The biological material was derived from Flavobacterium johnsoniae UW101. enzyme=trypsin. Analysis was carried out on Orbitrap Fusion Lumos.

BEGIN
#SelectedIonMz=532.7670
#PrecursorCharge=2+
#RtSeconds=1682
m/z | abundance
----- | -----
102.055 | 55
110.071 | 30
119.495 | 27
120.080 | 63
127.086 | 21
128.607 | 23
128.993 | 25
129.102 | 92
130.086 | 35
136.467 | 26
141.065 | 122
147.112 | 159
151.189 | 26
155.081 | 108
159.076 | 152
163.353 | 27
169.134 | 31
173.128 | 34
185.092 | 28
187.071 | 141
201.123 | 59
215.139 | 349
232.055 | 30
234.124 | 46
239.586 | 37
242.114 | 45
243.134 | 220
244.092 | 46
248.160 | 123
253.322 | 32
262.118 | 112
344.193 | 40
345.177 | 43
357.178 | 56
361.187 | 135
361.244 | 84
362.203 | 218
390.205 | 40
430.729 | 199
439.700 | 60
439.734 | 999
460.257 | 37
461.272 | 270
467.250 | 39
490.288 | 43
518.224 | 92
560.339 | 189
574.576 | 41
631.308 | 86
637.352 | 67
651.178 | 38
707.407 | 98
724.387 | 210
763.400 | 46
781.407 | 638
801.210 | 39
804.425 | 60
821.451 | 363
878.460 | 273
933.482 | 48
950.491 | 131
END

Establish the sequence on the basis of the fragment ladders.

The precursor has m/z 532.7670 and charge 2+, which gives a neutral mass of 1063.519 Da.

Start at 19.018 (water plus a proton) and follow the y series from the C-terminus:
y1 147.112: +128.094 = K
y2 248.160: +101.048 = T
y3 361.244: +113.084 = L/I
y4 490.288: +129.044 = E
y5 637.352: +147.064 = F
y6 724.387: +87.035 = S
y7 781.407: +57.020 = G
y8 878.460: +97.053 = P
Gap between the last y ion and the whole peptide (MH+): 186.07 = a gap that may be W, or A + D, or E + G (this step gives no order)

So far the sequence reads (186.07 Da)PGSFELTK, with masses in place of the unread parts. Any L could be I.

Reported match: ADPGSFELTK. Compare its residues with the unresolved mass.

186.07: AD, 186.064 by calculation
Peptide mass: 1063.519 Da (calculated).

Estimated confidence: near certain
Peak labels:
m/z 147.112: y1
m/z 248.160: y2
m/z 361.244: y3
m/z 490.288: y4
m/z 637.352: y5
m/z 724.387: y6
m/z 781.407: y7
m/z 878.460: y8
m/z 439.734: y8++
m/z 187.071: b2
m/z 129.102: y1-H2O
m/z 130.086: y1-NH3
m/z 763.400: y7-H2O
m/z 430.729: y8-H2O++
m/z 159.076: a2
m/z 127.086: internal PG-CO
m/z 155.081: internal PG
m/z 215.139: internal LT
m/z 242.114: internal PGS
m/z 390.205: internal FEL
m/z 518.224: internal PGSFE
m/z 631.308: internal PGSFEL
m/z 102.055: imm(E)
m/z 120.080: imm(F)
Probably mixed in: LENFVVNTK (2+, m/z 532.29): b2 243.134, b3 357.178, y3 362.203, y4 461.272, y5 560.339, y6 707.407, y7 821.451, y8 950.491